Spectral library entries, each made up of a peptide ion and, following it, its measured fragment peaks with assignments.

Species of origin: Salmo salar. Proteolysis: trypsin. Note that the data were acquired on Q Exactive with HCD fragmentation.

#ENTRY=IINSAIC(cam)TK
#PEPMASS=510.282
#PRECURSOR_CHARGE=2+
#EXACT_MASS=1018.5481
72.082 | 9
74.061 | 2
79.137 | 2
79.783 | 2
80.257 | 2
84.046 | 8
84.082 | 20 = immonium K-NH3
86.098 | 100 = immonium L/I
87.056 | 2 = immonium N
92.359 | 7
92.365 | 5
101.071 | 2
102.056 | 4
110.072 | 9
120.082 | 17
129.066 | 2
129.102 | 24 = y1-H2O
130.087 | 3 = y1-NH3
133.043 | 4 = immonium C(cam)
136.076 | 9
147.113 | 3 = y1
162.376 | 2
175.119 | 4
199.180 | 37 = a2
227.175 | 4 = b2
240.137 | 3
273.119 | 5 = internal-NSA
408.190 | 9 = y3
438.760 | 2
521.273 | 3 = y4
793.386 | 9 = y7
906.461 | 2
Match probability: 99%

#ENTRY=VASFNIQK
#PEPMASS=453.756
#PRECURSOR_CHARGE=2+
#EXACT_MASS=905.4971
70.067 | 3
72.082 | 100 = immonium V
84.046 | 2 = immonium Q-NH3
84.082 | 6 = immonium K-NH3
86.098 | 11 = immonium L/I
87.056 | 8 = immonium N
92.361 | 2
101.072 | 2 = immonium Q
104.053 | 2
120.081 | 7 = immonium F
129.103 | 12 = y1-H2O
130.086 | 3 = y1-NH3
143.118 | 34 = a2
147.113 | 6 = y1
159.077 | 1 = internal-AS
171.113 | 16 = b2
175.119 | 1
200.139 | 4
207.113 | 7 = internal-SF-CO
217.136 | 4
235.108 | 4 = internal-SF
239.150 | 1
240.133 | 2 = b3-H2O
257.160 | 5 = y2-H2O
258.144 | 9 = b3
262.118 | 3 = internal-FN
275.171 | 7 = y2
349.150 | 8 = internal-SFN
388.255 | 4 = y3
420.188 | 3 = internal-ASFN
434.241 | 2
462.233 | 3 = internal-SFNI
485.272 | 1 = y4-NH3
502.298 | 3 = y4
649.366 | 1 = y5
736.391 | 6 = y6
807.435 | 4 = y7
Match probability: 99%

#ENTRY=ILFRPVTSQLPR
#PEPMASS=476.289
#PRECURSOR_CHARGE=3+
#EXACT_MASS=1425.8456
102.056 | 5
110.072 | 48
112.088 | 6 = immonium R-NH3
115.087 | 5
120.081 | 88 = immonium F
125.876 | 4
129.102 | 58
130.086 | 15
133.192 | 4
136.076 | 6
140.082 | 5
147.112 | 13
157.097 | 35
159.091 | 5
162.384 | 5
169.134 | 6 = internal-PV-CO
174.004 | 18
175.120 | 26 = y1
178.053 | 5
183.149 | 31 = internal-LP-CO
185.092 | 21
191.118 | 8
197.128 | 6 = internal-PV
199.180 | 62 = a2
211.143 | 4 = internal-LP
225.043 | 5
226.120 | 4
227.176 | 7 = b2
233.164 | 22
239.094 | 6
255.144 | 27 = y2-NH3
261.158 | 6
266.323 | 4
272.171 | 20 = y2
280.165 | 5
287.149 | 46
290.131 | 13
299.061 | 6
304.176 | 17 = internal-FR
305.763 | 5
385.254 | 14 = y3
395.207 | 4
405.210 | 16
417.259 | 5 = internal-LFR
449.262 | 6 = y8 2+
456.748 | 5
466.244 | 4
472.298 | 5
481.208 | 4
483.258 | 5
492.264 | 7
513.314 | 7 = y4
518.292 | 17
527.314 | 5 = y9 2+
527.808 | 4
565.800 | 8
579.327 | 4
600.344 | 17 = y5
600.845 | 100 = y10 2+
626.364 | 5
635.353 | 35
657.387 | 87 = y11 2+
657.889 | 88 = y11 2+ M+1
701.389 | 16 = y6
724.904 | 5
816.442 | 6
897.515 | 49 = y8
901.509 | 4
912.489 | 9
929.519 | 15
930.499 | 5
983.520 | 8
1014.602 | 5 = a9
1042.597 | 5 = b9
Match probability: 99%